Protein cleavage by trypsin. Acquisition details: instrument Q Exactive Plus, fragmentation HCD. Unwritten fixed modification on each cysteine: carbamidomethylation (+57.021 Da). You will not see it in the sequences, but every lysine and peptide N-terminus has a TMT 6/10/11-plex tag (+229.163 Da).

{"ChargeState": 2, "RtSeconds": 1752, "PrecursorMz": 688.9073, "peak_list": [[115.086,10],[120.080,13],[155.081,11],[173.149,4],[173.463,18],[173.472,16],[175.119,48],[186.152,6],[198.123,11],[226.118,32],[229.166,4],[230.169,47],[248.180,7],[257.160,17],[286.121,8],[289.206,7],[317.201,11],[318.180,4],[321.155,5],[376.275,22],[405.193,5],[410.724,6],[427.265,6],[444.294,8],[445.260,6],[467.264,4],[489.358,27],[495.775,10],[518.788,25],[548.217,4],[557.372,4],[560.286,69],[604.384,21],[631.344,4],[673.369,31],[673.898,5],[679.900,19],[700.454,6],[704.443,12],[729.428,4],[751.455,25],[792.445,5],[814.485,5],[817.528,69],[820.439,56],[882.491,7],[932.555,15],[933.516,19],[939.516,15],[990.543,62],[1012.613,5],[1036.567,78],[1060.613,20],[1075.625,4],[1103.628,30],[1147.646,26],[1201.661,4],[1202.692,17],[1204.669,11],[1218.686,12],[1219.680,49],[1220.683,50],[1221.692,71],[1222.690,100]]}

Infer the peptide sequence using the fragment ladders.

Precursor neutral mass is 1375.800 Da (m/z 688.9073, charge state 2+).

y fragments, read from the C-terminus, starting with one water and one proton (19.018):
y1 175.119: +156.101 = R
y 444.294: +269.175 = tentatively L/I + R, order unknown
y 557.372: +113.078 = L/I
y 704.443: +147.071 = F
y 817.528: +113.085 = L/I
y 932.555: +115.027 = D
y 1060.613: +128.058 = Q
From: last y ion; to: whole peptide (MH+); difference: 316.19 = S with the terminal +229.16

b series, N-terminal residue first, counted from a proton (1.007):
b1 317.201: +316.194 = S with the terminal +229.16
b2 445.260: +128.059 = Q
b3 560.286: +115.026 = D
b4 673.369: +113.083 = L/I
b5 820.439: +147.070 = F
b6 933.516: +113.077 = L/I
b7 990.543: +57.027 = G
b8 1103.628: +113.085 = L/I
b9 1202.692: +99.064 = V
Taking water and the last b ion from MH+ leaves 156.10 = R

This spectrum was matched to SQDIFIGLVR, which has a computed mass of 1375.803 Da. Caveat: nothing in these steps tells L from I.

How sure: very strong
Peak assignments:
  817.528 y_7
  560.286 b_3
  990.543 b_7
  820.439 b_5
  175.119 y_1
  230.169 intact tag
  673.369 b_4
  1103.628 b_8
  1060.613 y_9
  933.516 b_6
  679.900 precursor-H2O^2+
  257.160 y_2-NH3
  1202.692 b_9
  932.555 y_8
  120.080 Imm-F
  704.443 y_6
  317.201 b_1
  444.294 y_4
  289.206 a_1
  445.260 b_2
  427.265 y_4-NH3
  792.445 a_5
  557.372 y_5
  318.180 internal-FIG
  1075.625 a_8